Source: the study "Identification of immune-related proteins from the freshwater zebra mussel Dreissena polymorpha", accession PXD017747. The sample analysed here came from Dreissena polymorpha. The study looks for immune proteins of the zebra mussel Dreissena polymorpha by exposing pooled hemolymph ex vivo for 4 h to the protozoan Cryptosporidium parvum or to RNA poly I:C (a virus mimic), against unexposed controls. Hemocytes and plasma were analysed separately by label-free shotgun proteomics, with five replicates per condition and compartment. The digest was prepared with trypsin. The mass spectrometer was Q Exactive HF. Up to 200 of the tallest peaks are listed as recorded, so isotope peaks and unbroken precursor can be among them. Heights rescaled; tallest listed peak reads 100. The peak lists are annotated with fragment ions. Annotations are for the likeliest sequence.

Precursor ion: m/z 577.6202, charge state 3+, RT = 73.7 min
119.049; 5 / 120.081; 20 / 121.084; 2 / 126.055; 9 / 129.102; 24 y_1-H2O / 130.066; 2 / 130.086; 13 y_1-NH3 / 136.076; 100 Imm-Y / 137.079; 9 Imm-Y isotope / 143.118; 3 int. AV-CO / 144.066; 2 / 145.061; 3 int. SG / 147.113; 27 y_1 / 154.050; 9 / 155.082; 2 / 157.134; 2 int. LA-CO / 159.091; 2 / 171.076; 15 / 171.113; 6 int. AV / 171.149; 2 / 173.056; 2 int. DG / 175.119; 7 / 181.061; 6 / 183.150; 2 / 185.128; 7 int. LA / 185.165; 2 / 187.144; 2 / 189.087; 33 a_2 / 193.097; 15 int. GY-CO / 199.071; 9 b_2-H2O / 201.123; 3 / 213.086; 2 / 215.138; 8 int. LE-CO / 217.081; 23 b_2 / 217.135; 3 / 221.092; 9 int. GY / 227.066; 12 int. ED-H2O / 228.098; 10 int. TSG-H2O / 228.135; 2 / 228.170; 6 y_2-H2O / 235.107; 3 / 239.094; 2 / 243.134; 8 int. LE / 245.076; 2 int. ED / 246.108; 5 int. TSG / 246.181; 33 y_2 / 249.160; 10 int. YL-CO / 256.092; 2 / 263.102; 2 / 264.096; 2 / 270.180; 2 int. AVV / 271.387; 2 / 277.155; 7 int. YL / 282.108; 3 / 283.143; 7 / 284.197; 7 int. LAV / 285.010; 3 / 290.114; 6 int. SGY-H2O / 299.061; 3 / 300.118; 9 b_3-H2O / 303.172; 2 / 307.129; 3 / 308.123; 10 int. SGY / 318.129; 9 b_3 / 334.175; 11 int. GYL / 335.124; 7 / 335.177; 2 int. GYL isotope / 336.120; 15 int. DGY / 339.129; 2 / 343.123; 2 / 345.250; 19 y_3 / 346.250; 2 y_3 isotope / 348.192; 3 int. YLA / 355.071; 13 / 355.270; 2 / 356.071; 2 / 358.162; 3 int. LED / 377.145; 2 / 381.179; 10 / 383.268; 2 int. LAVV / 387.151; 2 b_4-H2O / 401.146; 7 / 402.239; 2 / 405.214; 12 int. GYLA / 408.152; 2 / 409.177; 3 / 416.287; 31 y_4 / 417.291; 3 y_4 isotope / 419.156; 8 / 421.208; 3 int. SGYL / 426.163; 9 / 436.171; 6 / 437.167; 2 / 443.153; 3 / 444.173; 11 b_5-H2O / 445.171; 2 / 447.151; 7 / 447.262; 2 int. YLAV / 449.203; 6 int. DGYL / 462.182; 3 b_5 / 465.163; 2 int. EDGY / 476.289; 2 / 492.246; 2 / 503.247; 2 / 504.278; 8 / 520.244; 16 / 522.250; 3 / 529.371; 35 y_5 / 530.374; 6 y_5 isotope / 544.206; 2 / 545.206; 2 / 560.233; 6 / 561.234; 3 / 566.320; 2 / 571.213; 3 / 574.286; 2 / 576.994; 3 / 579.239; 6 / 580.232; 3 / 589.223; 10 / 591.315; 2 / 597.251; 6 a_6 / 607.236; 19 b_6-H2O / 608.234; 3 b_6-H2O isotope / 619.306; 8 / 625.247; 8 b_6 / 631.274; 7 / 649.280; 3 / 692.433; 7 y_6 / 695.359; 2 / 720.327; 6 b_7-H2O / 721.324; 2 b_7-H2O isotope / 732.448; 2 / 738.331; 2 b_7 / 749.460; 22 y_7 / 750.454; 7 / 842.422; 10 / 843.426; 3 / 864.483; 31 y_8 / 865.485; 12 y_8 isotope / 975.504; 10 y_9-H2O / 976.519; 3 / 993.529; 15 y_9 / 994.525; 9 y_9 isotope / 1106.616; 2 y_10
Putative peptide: SETSGYLEDGYLAVVK
Chance of being right: 0.99
Chemical formula: C77H119N17O28 | Precursor mass error: -1.3 ppm | Backbone bonds with an ion: 13 of 15 | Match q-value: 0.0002 | From protein: Annexin (DPMN_098065, A0A9D4R6A9) | Position in protein: 236-251 | Organism: Dreissena polymorpha | Neutral mass: 1729.839 Da | Order not fixed by the main ion series: S1-E2, S4-G5